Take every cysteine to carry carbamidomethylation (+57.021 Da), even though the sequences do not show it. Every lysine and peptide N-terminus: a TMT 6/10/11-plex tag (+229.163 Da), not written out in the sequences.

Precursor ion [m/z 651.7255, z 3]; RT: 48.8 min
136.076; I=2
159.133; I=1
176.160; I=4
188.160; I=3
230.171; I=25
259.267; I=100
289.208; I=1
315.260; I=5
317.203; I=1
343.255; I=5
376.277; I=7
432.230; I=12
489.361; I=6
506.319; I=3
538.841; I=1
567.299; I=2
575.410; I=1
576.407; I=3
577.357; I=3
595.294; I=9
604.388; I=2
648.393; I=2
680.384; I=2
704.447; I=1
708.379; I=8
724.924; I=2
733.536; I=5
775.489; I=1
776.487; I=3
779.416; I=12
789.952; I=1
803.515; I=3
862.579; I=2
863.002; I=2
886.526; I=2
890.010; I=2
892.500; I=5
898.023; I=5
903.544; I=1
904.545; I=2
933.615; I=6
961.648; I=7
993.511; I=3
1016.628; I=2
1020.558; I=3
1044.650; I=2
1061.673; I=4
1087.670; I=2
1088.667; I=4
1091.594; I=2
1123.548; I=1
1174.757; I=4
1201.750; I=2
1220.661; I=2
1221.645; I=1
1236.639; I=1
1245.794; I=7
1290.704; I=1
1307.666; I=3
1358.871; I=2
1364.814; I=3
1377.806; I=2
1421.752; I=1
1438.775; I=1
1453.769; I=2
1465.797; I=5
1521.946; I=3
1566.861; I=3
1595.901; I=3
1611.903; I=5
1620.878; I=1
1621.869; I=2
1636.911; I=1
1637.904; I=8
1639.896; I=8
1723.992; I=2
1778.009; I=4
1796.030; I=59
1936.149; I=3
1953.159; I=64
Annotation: 136.08 [imm Y], 230.17 [intact tag], 289.21 [a1], 317.20 [b1], 376.28 [y1], 432.23 [b2], 567.30 [a3], 595.29 [b3], 680.38 [a4], 708.38 [b4], 733.54 [y2], 779.42 [b5], 862.58 [y3], 892.50 [b6], 933.62 [y4], 1020.56 [b7], 1044.65 [y5-NH3], 1061.67 [y5], 1091.59 [b8], 1174.76 [y6], 1245.79 [y7], 1358.87 [y8], 1521.95 [y9], 1953.16 [prec]
Proposed peptide: SDYIALQAEKK
Probability: 0.99
Modified residues: only the fixed ones
Chemical formula: C80[13C]12H152N17[15N]3O25
Intensity explained: 38%
Order taken from the database: none

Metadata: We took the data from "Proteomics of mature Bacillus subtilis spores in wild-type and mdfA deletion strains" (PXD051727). The origin of the sample is Bacillus subtilis PY79. Sample details: strain: PY79; material: mature spores; extract: high pH reversed-phase peptide fraction; fraction: 4. The proteins underwent trypsin digestion. Measurements were performed with Orbitrap Fusion as the instrument.